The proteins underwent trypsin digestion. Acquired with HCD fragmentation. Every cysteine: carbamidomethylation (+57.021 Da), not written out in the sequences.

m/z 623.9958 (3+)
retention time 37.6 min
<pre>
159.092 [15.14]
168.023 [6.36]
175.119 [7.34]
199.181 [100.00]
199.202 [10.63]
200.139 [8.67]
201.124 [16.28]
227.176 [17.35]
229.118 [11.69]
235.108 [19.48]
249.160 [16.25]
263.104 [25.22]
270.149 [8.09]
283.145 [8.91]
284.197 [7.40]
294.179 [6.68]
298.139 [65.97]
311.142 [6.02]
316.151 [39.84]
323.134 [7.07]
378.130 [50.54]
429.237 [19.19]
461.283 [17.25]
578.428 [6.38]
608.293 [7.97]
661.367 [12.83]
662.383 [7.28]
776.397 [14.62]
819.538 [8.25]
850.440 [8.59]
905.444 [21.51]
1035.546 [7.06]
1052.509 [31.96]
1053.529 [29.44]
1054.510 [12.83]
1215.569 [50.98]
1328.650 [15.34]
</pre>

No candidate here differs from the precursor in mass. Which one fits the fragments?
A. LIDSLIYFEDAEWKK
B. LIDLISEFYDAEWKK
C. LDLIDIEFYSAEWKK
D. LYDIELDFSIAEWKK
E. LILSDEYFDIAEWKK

The answer is A, LIDSLIYFEDAEWKK.

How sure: almost certain, 99%
Ions assigned: 159.092 Imm-W; 199.181 a2; 201.124 internal-SL; 227.176 b2; 229.118 internal-ID; 283.145 internal-YF-28; 298.139 internal-IDS-18; 311.142 internal-YF; 316.151 internal-IDS; 429.237 b4; 461.283 y3; 608.293 y9^2; 661.367 y5; 776.397 y6; 905.444 y7; 1052.509 y8; 1215.569 y9; 1328.650 y10